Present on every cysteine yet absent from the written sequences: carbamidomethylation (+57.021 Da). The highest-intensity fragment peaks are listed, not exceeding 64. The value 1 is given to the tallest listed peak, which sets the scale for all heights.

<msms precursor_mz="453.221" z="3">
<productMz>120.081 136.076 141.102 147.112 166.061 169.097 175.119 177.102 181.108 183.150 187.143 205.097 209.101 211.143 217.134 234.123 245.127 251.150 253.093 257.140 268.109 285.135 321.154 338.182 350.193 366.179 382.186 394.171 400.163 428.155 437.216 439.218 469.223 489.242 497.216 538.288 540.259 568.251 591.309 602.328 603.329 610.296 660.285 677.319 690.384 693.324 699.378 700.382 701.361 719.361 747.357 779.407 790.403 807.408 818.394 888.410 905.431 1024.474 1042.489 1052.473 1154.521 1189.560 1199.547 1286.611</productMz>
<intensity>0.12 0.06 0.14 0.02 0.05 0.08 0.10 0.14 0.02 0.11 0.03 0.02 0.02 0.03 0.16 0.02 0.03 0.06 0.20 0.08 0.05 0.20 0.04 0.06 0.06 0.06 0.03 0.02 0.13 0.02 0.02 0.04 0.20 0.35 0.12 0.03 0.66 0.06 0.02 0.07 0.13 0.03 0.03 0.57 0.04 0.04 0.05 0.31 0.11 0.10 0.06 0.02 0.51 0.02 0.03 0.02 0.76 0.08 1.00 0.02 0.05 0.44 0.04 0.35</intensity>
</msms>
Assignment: APFHDLHAMYR - very strong, 99%
Calculated mass: 1356.6397 Da | Explained intensity: 76% | Protein: Myosin heavy chain 95F isoform X1 (LOC113500466, A0A7E5W9C5) | Organism: Trichoplusia ni | Residues whose order the peaks leave open: none
Explained peaks:
120.081	immonium F
136.076	immonium Y
141.102	a2
169.097	b2
175.119	y1
181.108	internal-HA-CO
209.101	internal-HA
217.134	internal-PF-CO
245.127	internal-PF
251.150	internal-LH
253.093	internal-HD
257.140	internal-FH-CO
285.135	internal-FH
321.154	y2-NH3
338.182	y2
366.179	internal-HDL
382.186	internal-PFH
400.163	internal-FHD
437.216	internal-DLHA
469.223	y3
497.216	internal-PFHD
540.259	y4
568.251	b5
610.296	internal-PFHDL
677.319	y5
747.357	internal-PFHDLH
790.403	y6
818.394	b7
888.410	y7-NH3
905.431	y7
1024.474	y8-H2O
1042.489	y8
1189.560	y9
1286.611	y10

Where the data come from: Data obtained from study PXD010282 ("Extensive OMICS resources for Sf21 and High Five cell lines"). Organisms in this study: Spodoptera frugiperda and Trichoplusia ni. Proteolytic enzyme: trypsin. Multiply charged fragments may be listed at their singly charged m/z, since the data were charge-deconvoluted.